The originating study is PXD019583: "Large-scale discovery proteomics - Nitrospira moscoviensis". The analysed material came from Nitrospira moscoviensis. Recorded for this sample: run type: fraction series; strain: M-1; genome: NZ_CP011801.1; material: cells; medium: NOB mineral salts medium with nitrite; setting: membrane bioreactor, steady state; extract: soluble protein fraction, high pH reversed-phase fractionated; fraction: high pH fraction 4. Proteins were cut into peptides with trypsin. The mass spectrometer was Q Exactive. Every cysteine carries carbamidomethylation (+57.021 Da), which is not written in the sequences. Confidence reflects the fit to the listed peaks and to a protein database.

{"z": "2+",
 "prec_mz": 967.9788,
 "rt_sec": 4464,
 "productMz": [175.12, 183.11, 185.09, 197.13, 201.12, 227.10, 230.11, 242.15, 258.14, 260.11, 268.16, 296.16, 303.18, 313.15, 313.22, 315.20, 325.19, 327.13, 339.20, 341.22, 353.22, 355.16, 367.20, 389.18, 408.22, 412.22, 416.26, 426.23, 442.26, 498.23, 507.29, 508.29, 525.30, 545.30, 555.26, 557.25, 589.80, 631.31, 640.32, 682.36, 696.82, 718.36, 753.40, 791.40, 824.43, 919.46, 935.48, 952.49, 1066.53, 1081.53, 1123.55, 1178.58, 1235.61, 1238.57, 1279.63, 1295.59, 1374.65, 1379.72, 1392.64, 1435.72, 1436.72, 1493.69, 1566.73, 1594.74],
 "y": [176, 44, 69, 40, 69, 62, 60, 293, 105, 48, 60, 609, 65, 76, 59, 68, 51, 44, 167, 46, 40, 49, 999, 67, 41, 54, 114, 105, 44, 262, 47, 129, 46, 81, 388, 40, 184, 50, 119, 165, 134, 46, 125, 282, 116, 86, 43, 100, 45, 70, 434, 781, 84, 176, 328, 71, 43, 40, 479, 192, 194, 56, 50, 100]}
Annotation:
y1: 175.12
b3: 242.15
a4: 313.22
PGN[Deamidated]G internal: 327.13
b4: 341.22
APGE internal: 355.16
b5: 442.26
y4: 508.29
b6-18: 525.30
y14^2+: 696.82
y7: 791.40
y9: 919.46
y10: 1066.53
y11: 1123.55
y12: 1238.57
y13: 1295.59
y14-18: 1374.65
y14: 1392.64
y15: 1493.69
y16: 1594.74
Hits: {"AGIVTTPGN[Deamidated]GFGAPGEGYIR": "high, 99%"}
Calculated monoisotopic mass: 1933.9534 Da
Precursor error: -5.3 ppm
Bond coverage: 12 of 19
Protein: Aminotransferase (dapL, A0A0K2G7A0)
Residues: 350-369
Protein's organism: Nitrospira moscoviensis
Observed mass: 1933.943 Da
Order not fixed by the main ion series: A1-I3, G12-A13, P14-E16, G17-I19